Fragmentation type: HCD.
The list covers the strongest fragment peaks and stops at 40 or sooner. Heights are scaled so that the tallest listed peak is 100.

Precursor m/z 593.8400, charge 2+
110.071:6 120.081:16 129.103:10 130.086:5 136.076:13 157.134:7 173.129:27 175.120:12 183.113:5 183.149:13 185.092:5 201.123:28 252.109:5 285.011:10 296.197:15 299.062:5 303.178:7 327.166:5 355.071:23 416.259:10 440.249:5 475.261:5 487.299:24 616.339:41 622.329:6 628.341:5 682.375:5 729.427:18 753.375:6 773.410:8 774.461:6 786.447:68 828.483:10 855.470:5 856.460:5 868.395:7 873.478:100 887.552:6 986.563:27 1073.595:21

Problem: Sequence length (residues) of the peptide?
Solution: 11 amino acid residues.

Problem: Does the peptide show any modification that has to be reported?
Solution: No modifications to list.

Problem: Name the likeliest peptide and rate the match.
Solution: LSLSGLEAIQR (prob. 0.90)

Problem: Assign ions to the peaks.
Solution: 873.478 is y8 | 786.447 is y7 | 616.339 is y5 | 201.123 is b2 | 173.129 is a2 | 986.563 is y9 | 487.299 is y4 | 1073.595 is y10 | 729.427 is y6 | 296.197 is b3-18 | 175.120 is y1 | 416.259 is y3 | 303.178 is y2 | 183.113 is b2-18 | 440.249 is b5-18 | 682.375 is b7-18 | 855.470 is y8-18 | 856.460 is y8-17

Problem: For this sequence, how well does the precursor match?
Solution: A theoretical m/z of 593.8431 puts the error at -5.3 ppm.

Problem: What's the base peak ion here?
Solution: The peak at m/z 873.478 belongs to y8, i.e. the last 8 residues (SGLEAIQR), charge 1+.

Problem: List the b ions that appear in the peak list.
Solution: b2.